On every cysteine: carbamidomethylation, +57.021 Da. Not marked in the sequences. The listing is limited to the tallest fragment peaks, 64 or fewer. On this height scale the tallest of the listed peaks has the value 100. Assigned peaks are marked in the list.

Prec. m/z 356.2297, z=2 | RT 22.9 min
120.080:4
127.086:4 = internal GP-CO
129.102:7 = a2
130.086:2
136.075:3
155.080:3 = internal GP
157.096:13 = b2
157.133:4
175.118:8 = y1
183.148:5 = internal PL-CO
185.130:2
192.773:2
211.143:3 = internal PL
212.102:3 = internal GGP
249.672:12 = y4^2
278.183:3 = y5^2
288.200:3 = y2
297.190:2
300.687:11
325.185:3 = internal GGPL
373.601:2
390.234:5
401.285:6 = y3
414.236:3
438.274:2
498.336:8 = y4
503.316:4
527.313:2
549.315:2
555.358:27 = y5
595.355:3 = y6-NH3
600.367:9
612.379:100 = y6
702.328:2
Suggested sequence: VGGPLIR
Confidence: 0.99
Mods: none
Elemental formula: C32H58N10O8
Calculated monoisotopic mass: 710.4439 Da
Share of listed intensity explained: 78%
Backbone bonds with an ion: 6 of 6
Protein: Myeloid leukemia factor (CELE_Y17G7B.17, Q9XXH7)
Taxon: Caenorhabditis elegans
Order taken from the database: none

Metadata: Taxonomy: Caenorhabditis elegans. Sample details: material: embryos; treatment: heat stress (26 °C); extract: GFP-Trap immunoprecipitation. Digestion: trypsin. Acquired on Orbitrap Exploris 480 with HCD.